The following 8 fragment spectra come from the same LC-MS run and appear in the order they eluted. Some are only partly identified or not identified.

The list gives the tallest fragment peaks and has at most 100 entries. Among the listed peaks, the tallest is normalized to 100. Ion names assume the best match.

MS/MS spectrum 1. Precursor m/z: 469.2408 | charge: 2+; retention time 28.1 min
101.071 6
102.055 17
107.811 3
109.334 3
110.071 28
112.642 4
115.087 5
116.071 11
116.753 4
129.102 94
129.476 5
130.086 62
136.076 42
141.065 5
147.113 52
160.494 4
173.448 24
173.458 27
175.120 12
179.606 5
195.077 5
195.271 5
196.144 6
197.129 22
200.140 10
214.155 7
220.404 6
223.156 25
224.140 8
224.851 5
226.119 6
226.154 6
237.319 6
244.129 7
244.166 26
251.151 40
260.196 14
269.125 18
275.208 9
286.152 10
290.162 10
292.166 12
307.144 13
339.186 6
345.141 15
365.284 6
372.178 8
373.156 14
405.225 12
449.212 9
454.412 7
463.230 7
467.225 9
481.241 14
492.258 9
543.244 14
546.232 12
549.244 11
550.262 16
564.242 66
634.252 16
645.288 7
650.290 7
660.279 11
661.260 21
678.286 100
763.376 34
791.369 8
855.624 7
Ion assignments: 678.29: b5; 129.10: y1-18; 564.24: b4; 130.09: y1-17; 147.11: y1; 136.08: immonium Y; 763.38: a6; 661.26: b5-17; 269.13: b2-17; 102.06: a1; 260.20: y2; 546.23: b4-18; 549.24: int RYN[+0.9840]N; 660.28: b5-18; 286.15: b2; 449.21: b3; 791.37: b6; 650.29: a5
Top hit: ERYN[+0.9840]NIK
Probability correct: 95%
PTMs: deamidation on N4
From protein: Cytidylyltransferase (spsF, D5RFG0)
Taxon: Fusobacterium nucleatum

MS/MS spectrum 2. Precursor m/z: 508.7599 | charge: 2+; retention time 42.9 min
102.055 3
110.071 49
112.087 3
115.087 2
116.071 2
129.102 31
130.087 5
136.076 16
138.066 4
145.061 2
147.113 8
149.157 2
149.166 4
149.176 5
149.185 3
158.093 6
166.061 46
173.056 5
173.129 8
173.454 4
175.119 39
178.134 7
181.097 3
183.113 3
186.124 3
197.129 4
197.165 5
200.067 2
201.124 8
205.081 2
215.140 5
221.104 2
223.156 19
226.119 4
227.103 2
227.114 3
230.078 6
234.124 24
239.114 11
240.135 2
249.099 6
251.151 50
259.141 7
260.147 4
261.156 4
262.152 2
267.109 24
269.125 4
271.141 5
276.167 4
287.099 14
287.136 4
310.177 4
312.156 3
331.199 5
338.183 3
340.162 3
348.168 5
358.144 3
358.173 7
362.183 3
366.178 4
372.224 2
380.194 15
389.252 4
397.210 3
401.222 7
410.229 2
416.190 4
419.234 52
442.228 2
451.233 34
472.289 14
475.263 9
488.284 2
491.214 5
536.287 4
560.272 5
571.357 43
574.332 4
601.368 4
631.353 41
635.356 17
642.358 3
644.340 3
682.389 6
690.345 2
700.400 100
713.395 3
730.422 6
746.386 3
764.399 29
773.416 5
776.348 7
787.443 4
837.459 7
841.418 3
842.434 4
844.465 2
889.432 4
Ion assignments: 631.35: y6; 175.12: y1; 287.10: b4; 475.26: y4; 158.09: y1-17; 730.42: y7; 230.08: b3; 173.06: b2; 574.33: y5; 787.44: y8; 112.09: immonium R-17; 713.40: y7-17; 844.47: y9; 145.06: a2; 262.15: y2
Top hit: N[+0.9840]GGGVGVNVSR
Probability correct: 90%
PTMs: deamidation on N1
From protein: Ribonucleoside-diphosphate reductase (HMPREF0397_1717, D5RET2)
Taxon: Fusobacterium nucleatum

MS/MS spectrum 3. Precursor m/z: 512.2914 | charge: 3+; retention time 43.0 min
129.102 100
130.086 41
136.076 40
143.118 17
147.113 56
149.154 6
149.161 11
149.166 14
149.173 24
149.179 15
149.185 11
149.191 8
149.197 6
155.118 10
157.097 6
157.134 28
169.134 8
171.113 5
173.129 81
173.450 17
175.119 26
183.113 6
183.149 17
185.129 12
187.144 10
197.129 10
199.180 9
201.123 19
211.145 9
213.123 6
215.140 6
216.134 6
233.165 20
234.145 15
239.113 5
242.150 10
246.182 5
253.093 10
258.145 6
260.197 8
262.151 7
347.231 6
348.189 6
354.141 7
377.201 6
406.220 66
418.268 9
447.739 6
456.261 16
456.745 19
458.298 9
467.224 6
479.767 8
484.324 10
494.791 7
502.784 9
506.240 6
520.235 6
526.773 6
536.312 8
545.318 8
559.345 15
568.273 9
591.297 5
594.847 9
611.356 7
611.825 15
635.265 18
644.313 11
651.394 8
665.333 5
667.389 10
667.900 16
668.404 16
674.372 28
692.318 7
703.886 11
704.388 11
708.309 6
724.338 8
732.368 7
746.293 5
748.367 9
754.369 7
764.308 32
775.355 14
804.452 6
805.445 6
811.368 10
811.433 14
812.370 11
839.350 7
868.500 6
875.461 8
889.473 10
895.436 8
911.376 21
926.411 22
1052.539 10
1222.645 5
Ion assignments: 129.10: y1-18; 147.11: y1; 130.09: y1-17; 136.08: immonium Y; 233.17: b5-18^2+; 234.15: y2; 611.83: y11^2+; 704.39: y13^2+ iso1; 703.89: y13^2+; 889.47: y8; 1052.54: y9; 183.11: b2-17; 216.13: y2-18; 526.77: y9^2+; 348.19: y3; 1222.65: y11
Top hit: KAIGIYAK[+14.0157]NVDNSK
Probability correct: 75%
Not ruled out: KAIGIYAKNVD[+14.0157]NSK 10%
From protein: Outer membrane autotransporter barrel domain protein (HMPREF0397_1639, D5REK4)
Taxon: Fusobacterium nucleatum

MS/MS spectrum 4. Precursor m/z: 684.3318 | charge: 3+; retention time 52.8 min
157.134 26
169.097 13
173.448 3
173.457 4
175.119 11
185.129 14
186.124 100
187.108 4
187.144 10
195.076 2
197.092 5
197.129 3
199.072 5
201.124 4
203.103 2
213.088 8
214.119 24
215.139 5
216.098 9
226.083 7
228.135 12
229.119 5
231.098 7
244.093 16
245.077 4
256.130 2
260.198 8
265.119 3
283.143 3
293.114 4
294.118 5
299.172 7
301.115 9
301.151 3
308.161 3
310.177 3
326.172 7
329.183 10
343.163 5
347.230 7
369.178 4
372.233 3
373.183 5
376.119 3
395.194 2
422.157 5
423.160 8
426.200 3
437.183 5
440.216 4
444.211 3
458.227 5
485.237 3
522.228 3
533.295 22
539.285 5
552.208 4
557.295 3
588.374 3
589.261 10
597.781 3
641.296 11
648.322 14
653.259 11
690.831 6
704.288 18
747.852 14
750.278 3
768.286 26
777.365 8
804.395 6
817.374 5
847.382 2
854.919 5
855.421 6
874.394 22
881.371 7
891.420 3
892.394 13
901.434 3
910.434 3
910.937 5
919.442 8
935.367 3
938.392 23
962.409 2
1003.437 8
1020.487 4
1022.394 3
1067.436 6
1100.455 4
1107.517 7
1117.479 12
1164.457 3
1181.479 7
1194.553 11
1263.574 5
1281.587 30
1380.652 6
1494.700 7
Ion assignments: 186.12: a2; 1281.59: y12; 214.12: b2; 533.30: y5; 648.32: y6; 747.85: y14^2+; 892.39: y8; 169.10: int VS-18; 228.14: int IN; 641.30: y12^2+; 1194.55: y11; 187.14: int TI-28; 329.18: int TIN; 589.26: y11-17^2+; 777.37: y7; 260.20: y2; 213.09: int ET-18; 919.44: y17^2+; 231.10: int ET; 1107.52: y10; 347.23: y3; 1494.70: y14; 690.83: y13^2+; 855.42: y16^2+ iso1; 1380.65: y13; 804.40: y15^2+; 1263.57: y12-18; 229.12: int VE; 343.16: b3; 854.92: y16^2+; 539.29: b5-18; 458.23: int ETIN; 910.94: y17-18^2+ iso1; 197.09: b2-17; 215.14: int TI; 1020.49: y9; 201.12: int SI; 187.11: int VS; 245.08: int DE; 557.30: b5; 283.14: int NVS-18; 910.43: y17-18^2+; 197.13: int TI-18; 444.21: b4; 301.15: int NVS; 597.78: y11^2+; 426.20: b4-18; 203.10: int ET-28
Top hit: NVETINVSSSKDEN[+0.9840]GESIK
Probability correct: 99%
PTMs: deamidation on N14
From protein: Penicillin-binding protein, transpeptidase domain protein (ftsI, D5RCE1)
Taxon: Fusobacterium nucleatum

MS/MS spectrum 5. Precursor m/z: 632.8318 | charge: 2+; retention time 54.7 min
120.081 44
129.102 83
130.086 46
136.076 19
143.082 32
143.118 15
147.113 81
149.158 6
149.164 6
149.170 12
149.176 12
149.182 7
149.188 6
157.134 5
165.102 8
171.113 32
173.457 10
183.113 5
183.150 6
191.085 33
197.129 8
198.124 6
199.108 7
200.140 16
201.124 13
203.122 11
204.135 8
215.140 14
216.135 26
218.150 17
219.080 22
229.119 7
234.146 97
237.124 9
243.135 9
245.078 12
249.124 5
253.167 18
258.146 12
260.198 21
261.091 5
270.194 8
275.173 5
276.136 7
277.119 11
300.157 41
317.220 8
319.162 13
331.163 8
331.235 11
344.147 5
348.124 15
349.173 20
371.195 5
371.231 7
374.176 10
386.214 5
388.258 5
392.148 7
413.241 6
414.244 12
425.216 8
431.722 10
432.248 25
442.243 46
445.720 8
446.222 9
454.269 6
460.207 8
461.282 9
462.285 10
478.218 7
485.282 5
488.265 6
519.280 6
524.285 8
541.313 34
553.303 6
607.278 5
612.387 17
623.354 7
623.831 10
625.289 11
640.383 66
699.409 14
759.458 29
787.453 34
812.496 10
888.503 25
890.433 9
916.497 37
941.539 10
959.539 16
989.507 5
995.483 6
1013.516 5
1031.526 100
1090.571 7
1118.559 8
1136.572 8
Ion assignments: 1031.53: b9; 234.15: y2; 129.10: y1-18; 147.11: y1; 640.38: b6; 130.09: y1-17; 442.24: b4; 120.08: immonium F; 916.50: b8; 541.31: b5; 787.45: b7; 759.46: a7; 216.14: y2-18; 888.50: a8; 349.17: y3; 253.17: b2-17; 612.39: a6; 245.08: int EN[+0.9840]; 625.29: y5; 277.12: int FE; 623.83: precursor-18^2+; 331.16: y3-18; 1118.56: b10; 270.19: b2; 425.22: b4-17; 524.29: b5-17; 460.21: y4-18; 392.15: int FEN[+0.9840]; 478.22: y4; 623.35: b6-17; 995.48: y9; 249.12: int FE-28; 371.20: int GDVV; 1013.52: b9-18; 607.28: y5-18
Top hit: LRGDVVFEN[+0.9840]SK
Probability correct: 99%
PTMs: deamidation on N9
From protein: Glutamate--tRNA ligase (gltX, Q8RDZ8)
Taxon: Fusobacterium nucleatum

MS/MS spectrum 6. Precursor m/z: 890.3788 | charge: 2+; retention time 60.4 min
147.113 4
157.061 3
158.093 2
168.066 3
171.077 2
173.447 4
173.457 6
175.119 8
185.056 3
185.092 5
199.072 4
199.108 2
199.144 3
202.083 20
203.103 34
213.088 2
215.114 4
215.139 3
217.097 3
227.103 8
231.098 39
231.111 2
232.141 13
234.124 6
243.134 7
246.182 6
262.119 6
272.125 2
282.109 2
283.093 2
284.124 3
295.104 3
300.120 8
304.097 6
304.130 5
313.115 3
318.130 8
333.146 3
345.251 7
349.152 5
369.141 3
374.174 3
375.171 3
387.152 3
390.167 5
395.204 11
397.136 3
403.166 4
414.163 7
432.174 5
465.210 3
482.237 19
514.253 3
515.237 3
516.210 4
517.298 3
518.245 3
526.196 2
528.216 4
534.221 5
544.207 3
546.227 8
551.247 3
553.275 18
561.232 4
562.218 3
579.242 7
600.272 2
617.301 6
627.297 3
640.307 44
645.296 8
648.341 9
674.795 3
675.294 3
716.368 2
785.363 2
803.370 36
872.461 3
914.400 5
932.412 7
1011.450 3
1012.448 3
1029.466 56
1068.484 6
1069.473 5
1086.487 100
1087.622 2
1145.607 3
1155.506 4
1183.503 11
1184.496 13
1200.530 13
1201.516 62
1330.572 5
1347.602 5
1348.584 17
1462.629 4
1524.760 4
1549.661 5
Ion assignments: 1086.49: y10; 1201.52: y11; 1029.47: y9; 640.31: y6; 231.10: b2; 803.37: y7; 203.10: a2; 202.08: int SN; 482.24: y4; 553.28: y5; 1348.58: y12; 232.14: y2; 1184.50: y11-17; 395.20: y3; 1183.50: y11-18; 300.12: b3-18; 175.12: y1; 318.13: b3; 227.10: int PE; 579.24: b5; 932.41: y8; 414.16: b4-18; 1068.48: y10-18; 262.12: int NF; 234.12: int NF-28; 349.15: int SNF; 390.17: int PEY; 1549.66: y14; 432.17: b4; 1330.57: y12-18; 914.40: y8-18; 215.11: y2-17; 1462.63: y13; 561.23: b5-18; 1012.45: y9-17; 515.24: y9^2+; 675.29: y12^2+ iso1; 562.22: b5-17; 284.12: int GPE; 551.25: a5; 465.21: y4-17; 1011.45: y9-18; 674.80: y12^2+; 199.11: int PE-28; 213.09: b2-18; 785.36: y7-18; 158.09: y1-17
Top hit: TESNFN[+0.9840]GPEYSASYGR
Probability correct: 99%
PTMs: deamidation on N6
From protein: Outer membrane autotransporter barrel domain protein (HMPREF0397_1639, D5REK4)
Taxon: Fusobacterium nucleatum

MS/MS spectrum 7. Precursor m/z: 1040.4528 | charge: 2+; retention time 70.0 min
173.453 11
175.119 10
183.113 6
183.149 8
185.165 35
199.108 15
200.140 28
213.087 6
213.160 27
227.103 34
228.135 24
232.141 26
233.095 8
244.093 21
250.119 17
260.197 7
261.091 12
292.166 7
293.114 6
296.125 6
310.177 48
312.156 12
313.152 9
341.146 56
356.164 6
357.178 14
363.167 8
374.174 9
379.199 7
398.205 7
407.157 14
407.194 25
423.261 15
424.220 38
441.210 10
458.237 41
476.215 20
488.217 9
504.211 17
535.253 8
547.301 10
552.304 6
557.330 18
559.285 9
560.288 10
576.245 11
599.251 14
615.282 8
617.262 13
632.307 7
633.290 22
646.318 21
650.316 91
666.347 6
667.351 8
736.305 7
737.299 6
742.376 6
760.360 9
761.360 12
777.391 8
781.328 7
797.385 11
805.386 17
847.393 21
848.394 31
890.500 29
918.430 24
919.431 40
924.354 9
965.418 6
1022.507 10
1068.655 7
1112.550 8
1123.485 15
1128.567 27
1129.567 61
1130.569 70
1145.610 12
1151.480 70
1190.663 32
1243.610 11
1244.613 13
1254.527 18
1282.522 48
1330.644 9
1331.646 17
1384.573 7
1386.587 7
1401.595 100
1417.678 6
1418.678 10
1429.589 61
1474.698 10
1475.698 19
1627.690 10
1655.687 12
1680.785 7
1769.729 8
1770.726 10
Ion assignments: 1401.60: a11; 650.32: y5; 1151.48: b9; 1429.59: b11; 341.15: int PEN; 310.18: y2; 1282.52: b10; 424.22: y3; 200.14: a2; 407.19: y3-17; 228.14: b2; 633.29: y5-17; 1254.53: a10; 504.21: int PENY; 805.39: b6; 1123.49: a9; 407.16: int ENY; 1655.69: b13; 576.25: b9^2+; 797.39: y6; 547.30: b4; 1770.73: b14 iso1; 1627.69: a13; 488.22: int FPEN; 374.17: b3-17; 1769.73: b14; 777.39: a6; 535.25: y4-18; 292.17: y2-18; 632.31: y5-18; 965.42: b7
Top hit: NIYREEC[+57.0215]GEMFPENYK selected as M+1
Probability correct: 99%
PTMs: carbamidomethylation on C7
From protein: Pyruvate, phosphate dikinase (ppdK, D5RDT8)
Taxon: Fusobacterium nucleatum

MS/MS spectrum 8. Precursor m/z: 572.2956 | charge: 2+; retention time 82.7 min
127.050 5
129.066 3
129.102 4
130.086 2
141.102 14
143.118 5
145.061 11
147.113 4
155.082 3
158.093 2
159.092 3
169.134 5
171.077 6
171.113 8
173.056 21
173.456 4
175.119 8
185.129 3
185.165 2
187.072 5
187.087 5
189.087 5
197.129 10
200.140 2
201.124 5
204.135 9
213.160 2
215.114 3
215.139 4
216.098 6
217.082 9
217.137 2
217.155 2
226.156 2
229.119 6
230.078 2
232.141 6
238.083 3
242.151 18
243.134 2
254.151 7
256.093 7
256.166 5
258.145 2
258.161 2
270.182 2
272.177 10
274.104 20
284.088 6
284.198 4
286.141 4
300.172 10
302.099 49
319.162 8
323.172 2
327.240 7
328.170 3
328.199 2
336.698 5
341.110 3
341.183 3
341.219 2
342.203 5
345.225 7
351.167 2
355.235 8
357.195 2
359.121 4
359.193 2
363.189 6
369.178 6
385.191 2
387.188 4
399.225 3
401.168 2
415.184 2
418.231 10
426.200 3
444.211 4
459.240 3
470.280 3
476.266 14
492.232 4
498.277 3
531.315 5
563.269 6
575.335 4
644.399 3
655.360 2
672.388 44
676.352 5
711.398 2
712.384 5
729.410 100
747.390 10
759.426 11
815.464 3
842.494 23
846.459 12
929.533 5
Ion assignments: 729.41: y7; 302.10: b3; 672.39: y6; 842.49: y8; 173.06: b2; 274.10: a3; 476.27: y4; 145.06: a2; 197.13: int PV; 171.11: int IG; 175.12: y1; 345.23: y3; 254.15: int GPV; 232.14: y2; 284.09: b3-18; 187.07: int GE; 336.70: y6^2+; 169.13: int PV-28; 712.38: y7-17; 143.12: int IG-28; 575.34: y5; 215.14: int EI-28; 387.19: a4; 459.24: y4-17; 155.08: int GP; 215.11: y2-17; 328.17: int PVM; 498.28: int PVMLG; 385.19: int GPVM; 243.13: int EI; 415.18: b4; 328.20: y3-17; 655.36: y6-17; 158.09: y1-17
Top hit: N[+0.9840]GEIGPVMLGR
Probability correct: 99%
PTMs: deamidation on N1
From protein: Urocanate hydratase (hutU, D5RDU2)
Taxon: Fusobacterium nucleatum

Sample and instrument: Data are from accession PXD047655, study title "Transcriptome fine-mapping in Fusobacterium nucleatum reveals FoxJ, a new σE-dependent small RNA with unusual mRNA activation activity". Sample origin: Fusobacterium nucleatum subsp. nucleatum ATCC 23726. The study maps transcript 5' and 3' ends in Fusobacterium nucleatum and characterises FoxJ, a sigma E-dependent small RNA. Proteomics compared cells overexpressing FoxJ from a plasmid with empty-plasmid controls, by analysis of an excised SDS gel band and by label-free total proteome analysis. Conditions of this sample: strain: ATCC 23726; material: cells; genome: NZ_CP028109.1. Digestion was done with trypsin. Setup: Orbitrap Fusion, HCD.